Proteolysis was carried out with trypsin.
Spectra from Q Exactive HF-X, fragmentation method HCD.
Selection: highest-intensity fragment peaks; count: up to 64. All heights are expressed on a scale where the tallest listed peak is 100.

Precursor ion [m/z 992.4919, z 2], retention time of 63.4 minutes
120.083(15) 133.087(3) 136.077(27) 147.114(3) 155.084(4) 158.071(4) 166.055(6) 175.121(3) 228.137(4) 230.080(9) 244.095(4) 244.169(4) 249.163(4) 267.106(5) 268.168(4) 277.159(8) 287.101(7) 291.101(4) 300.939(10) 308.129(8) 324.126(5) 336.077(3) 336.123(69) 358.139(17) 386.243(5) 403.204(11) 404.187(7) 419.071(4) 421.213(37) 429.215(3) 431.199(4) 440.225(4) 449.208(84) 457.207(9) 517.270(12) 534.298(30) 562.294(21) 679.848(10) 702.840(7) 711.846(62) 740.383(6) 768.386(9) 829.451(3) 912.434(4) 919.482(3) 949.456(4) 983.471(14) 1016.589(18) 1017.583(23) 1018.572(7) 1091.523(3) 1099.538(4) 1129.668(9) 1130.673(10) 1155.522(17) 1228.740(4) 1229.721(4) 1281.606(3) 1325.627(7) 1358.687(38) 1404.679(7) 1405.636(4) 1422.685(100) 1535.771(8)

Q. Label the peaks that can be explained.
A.
166.055  y1 +M[+15.9949]
267.106  y2 +T
324.126  y3 +G
740.383  y6 +RLF
912.434  y8 +GD
983.471  y9 +A
1155.522  y11 +GD
1325.627  y13 +GL
1422.685  y14 +P
711.846  y14++
1535.771  y15 +I
768.386  y15++
336.123  b3 +N[+0.9840]GY
449.208  b4 +I
562.294  b5 +I
829.451  b8 +PGL
1091.523  y11-CH4SO
1358.687  y14-CH4SO
1404.679  y14-H2O
679.848  y14-CH4SO++
702.840  y14-H2O++
431.199  b4-H2O
308.129  a3
421.213  a4
534.298  a5
155.084  int. PG
228.137  int. GLG
244.095  int. GDA
249.163  int. YI-CO
268.168  int. IPG
277.159  int. YI
120.083  F immonium
136.077  Y immonium

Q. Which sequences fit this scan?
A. N[+0.9840]GYIIPGLGDAGDRLFGTM[+15.9949] (prob. 0.98)

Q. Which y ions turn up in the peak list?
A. y1, y2, y3, y6, y8, y9, y11, y13, y14 and y15.

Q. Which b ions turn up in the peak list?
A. b3, b4, b5 and b8.

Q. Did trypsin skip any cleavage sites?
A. 1; cleavage was missed after R14.

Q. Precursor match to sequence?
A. The error is +14.3 ppm relative to the theoretical m/z of 992.4777.